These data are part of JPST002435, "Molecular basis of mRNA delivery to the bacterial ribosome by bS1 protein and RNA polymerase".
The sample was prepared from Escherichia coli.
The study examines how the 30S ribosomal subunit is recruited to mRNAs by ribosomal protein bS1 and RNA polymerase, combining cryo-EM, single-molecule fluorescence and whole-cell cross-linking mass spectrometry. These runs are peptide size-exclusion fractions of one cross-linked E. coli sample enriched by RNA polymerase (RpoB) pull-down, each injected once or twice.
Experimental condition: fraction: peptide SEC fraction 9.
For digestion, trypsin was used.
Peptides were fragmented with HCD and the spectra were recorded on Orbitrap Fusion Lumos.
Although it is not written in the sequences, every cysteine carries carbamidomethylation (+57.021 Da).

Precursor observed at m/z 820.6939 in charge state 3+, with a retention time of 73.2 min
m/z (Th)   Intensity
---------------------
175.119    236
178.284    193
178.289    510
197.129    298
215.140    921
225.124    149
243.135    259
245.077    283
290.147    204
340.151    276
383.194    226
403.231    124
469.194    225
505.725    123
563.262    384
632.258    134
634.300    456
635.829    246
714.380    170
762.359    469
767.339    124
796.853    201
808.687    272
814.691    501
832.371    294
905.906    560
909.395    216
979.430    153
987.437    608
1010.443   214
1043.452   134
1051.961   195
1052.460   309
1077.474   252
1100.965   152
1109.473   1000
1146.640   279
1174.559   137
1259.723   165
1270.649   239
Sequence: EIDEYFAHVW[+31.9898]QTM[+15.9949]QACIDR (confidence 85%)
Modifications: dioxidation on W10 and oxidation on M13
Share of listed intensity explained: 76%
Bond coverage: 14 of 18
Protein: L-serine dehydratase 1 (sdaA, P16095)
Position in protein: 204-222
Organism: Escherichia coli
Precursor neutral mass: 2459.060 Da
Order not shown by the fragments: E1-I2, H8-Q11
What each peak is:
1109.47 y17^2
215.14 a2
987.44 y15^2
905.91 y14^2
814.69 prec-H2O^3
762.36 y6
634.30 y5
563.26 y4
1052.46 y16^2+i
832.37 y13^2
245.08 DE internal
340.15 b3-H2O
243.14 b2
1077.47 y17-CH4SO^2
175.12 y1
469.19 b4-H2O
909.40 y7
1010.44 y8
290.15 y2
796.85 y12^2
1051.96 y16^2
1100.97 y17-NH3^2
225.12 b2-H2O
1043.45 y16-NH3^2
632.26 b5-H2O
767.34 b12-H2O^2
403.23 y3
505.73 y8^2